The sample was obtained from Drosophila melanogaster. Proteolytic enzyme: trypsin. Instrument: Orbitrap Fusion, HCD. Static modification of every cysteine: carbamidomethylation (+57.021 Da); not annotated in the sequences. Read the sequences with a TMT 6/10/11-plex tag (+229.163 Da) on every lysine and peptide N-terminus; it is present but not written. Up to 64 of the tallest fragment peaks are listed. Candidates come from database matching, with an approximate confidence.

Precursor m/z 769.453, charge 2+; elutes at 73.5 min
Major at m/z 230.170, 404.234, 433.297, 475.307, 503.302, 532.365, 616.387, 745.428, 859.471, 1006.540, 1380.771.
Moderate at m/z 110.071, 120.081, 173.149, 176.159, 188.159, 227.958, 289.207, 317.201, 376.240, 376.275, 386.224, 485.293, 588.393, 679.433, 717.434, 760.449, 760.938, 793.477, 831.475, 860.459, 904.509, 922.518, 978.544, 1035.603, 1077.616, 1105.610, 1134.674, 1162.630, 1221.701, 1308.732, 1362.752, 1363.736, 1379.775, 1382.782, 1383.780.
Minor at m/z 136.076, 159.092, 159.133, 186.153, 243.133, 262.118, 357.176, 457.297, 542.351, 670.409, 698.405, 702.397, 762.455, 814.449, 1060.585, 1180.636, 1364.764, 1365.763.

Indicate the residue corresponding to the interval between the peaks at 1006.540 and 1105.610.
The interval measures 99.070 and matches valine (V), residue mass 99.068.

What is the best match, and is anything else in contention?
SSVLENFVGK (99%)

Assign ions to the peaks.
- Imm-F, 120.08
- whole tag, 230.17
- int LE, 243.13
- int NF, 262.12
- a1, 289.21
- b1, 317.20
- int LEN, 357.18
- a2, 376.24
- y1, 376.28
- b2-H2O, 386.22
- b2, 404.23
- y2, 433.30
- a3, 475.31
- b3-H2O, 485.29
- b3, 503.30
- y3, 532.37
- a4, 588.39
- b4, 616.39
- y4, 679.43
- a5, 717.43
- b5, 745.43
- prec-H2O^2+, 760.45
- prec-NH3^2+, 760.94
- y5, 793.48
- a6, 831.48
- b6, 859.47
- y6-H2O, 904.51
- y6, 922.52
- a7, 978.54
- b7, 1006.54
- y7, 1035.60
- a8, 1077.62
- b8, 1105.61
- y8, 1134.67
- b9, 1162.63
- y9, 1221.70

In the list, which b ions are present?
b1, b2, b3, b4, b5, b6, b7, b8 and b9.

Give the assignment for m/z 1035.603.
It is y7 at m/z 1035.603: the last 7 residues (LENFVGK), charge 1+.

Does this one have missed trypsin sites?
Zero missed sites.